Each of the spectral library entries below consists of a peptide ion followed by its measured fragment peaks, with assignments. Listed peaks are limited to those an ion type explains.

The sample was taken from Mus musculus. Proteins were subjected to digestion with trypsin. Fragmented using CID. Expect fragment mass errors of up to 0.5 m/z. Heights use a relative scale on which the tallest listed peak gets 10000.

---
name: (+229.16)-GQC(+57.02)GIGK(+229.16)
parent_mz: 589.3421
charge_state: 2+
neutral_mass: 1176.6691
mz: [891.33, 802.24, 763.30, 745.29, 717.27, 632.21, 603.29, 575.12, 557.21, 547.30, 546.32, 433.29, 415.29, 387.23, 376.34, 287.18]
intensity: [1741, 2105, 5950, 7001, 2753, 2696, 5573, 3329, 2713, 3410, 2009, 10000, 4255, 1792, 2942, 1903]
label: ["y(6)", "b(6)", "y(5)", "b(5)", "a(5)", "b(4)", "y(4)", "b(3)", "b(3)-H2O", "a(3)", "y(3)", "y(2)", "b(2) or y(2)-H2O", "a(2)", "y(1)", "b(1)"]
How sure: very strong, 99%